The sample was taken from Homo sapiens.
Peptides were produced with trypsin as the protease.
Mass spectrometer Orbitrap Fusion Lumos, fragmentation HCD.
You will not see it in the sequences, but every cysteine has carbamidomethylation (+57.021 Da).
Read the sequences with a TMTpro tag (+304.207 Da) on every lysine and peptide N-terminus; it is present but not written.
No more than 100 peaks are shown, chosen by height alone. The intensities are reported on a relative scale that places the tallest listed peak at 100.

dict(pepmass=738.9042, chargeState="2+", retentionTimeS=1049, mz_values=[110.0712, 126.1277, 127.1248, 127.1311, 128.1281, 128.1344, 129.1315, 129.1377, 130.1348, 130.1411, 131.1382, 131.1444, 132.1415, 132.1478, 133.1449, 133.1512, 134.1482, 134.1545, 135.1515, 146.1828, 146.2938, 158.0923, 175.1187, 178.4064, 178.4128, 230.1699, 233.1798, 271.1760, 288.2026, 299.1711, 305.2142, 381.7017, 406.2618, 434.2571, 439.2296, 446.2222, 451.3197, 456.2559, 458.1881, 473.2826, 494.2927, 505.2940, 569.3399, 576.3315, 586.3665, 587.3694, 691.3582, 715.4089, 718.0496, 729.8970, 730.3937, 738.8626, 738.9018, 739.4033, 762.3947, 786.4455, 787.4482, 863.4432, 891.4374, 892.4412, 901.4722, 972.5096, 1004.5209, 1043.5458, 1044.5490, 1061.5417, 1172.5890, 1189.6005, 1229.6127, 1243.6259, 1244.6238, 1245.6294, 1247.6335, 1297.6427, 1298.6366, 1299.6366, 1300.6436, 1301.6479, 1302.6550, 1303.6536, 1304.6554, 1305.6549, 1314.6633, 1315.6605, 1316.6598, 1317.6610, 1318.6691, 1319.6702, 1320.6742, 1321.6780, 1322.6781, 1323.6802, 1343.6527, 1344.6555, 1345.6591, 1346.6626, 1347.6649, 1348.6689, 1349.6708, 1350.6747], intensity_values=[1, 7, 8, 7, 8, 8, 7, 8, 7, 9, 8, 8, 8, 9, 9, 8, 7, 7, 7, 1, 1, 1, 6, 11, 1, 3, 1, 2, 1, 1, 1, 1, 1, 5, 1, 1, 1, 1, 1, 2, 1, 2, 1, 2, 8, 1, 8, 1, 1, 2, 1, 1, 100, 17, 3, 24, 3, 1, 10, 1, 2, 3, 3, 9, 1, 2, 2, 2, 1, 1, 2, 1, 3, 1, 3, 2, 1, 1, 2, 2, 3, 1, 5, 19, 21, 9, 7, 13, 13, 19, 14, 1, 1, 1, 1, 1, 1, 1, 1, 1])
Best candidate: EAADAELGQLR (confidence 99%)
PTMs: only the fixed ones
Precursor mass error: +2.3 ppm
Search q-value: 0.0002
Protein: Golgin subfamily A member 3 (GOLGA3, Q08378)
Protein positions: 1018-1028
Taxon: Homo sapiens
Observed mass: 1475.794 Da
Stretches of unproven order: none
Fragment ions:
126.1277  tag reporter
127.1248  tag reporter
127.1311  tag reporter
128.1281  tag reporter
128.1344  tag reporter
129.1315  tag reporter
129.1377  tag reporter
130.1348  tag reporter
130.1411  tag reporter
131.1382  tag reporter
131.1444  tag reporter
132.1415  tag reporter
132.1478  tag reporter
133.1449  tag reporter
133.1512  tag reporter
134.1482  tag reporter
134.1545  tag reporter
135.1515  tag reporter
158.0923  y1-NH3
175.1187  y1
271.1760  y2-NH3
288.2026  y2
299.1711  int. LGQ
305.2142  whole tag
406.2618  a1
434.2571  b1
456.2559  y4-NH3
473.2826  y4
505.2940  b2
569.3399  y5-NH3
576.3315  b3
586.3665  y5
587.3694  y5 isotope
691.3582  b4
715.4089  y6
729.8970  p-H2O++
730.3937  p-H2O++ isotope
738.9018  p++
739.4033  p++ isotope
762.3947  b5
786.4455  y7
787.4482  y7 isotope
863.4432  a6
891.4374  b6
892.4412  b6 isotope
901.4722  y8
972.5096  y9
1004.5209  b7
1043.5458  y10
1044.5490  y10 isotope
1061.5417  b8
1189.6005  b9